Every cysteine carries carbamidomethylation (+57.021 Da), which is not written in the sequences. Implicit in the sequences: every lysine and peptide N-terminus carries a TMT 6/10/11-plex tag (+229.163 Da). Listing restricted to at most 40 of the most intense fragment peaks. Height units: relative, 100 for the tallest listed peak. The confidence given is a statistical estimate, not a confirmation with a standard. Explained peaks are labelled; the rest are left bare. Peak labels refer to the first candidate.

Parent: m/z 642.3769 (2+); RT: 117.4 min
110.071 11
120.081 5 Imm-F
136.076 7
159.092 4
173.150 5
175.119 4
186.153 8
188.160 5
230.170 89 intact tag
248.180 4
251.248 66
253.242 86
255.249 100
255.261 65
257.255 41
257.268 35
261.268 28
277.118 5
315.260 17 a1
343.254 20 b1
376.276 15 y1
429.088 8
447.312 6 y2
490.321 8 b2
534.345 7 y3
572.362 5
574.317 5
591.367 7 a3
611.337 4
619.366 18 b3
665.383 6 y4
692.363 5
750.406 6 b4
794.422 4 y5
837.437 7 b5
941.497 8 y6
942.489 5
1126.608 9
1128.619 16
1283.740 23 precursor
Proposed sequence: LFEMSAK
Reliability: 99%
Modifications: only the fixed ones; Monoisotopic mass: 1282.7361 Da; Mass error: +2.5 ppm; Measured neutral mass: 1282.739 Da; Residues whose order the peaks leave open: none

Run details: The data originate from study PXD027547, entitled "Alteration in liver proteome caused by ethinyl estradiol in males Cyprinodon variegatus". The biological material was derived from Cyprinodon variegatus. Sample details: run type: fraction series; material: liver; sex: male; TMT mix: 5 ethinyl estradiol 100 ng/L pools and 5 solvent control (DMSO) pools; time: 7 days exposure. Protein digestion was performed with trypsin. The instrument was LTQ Orbitrap Elite.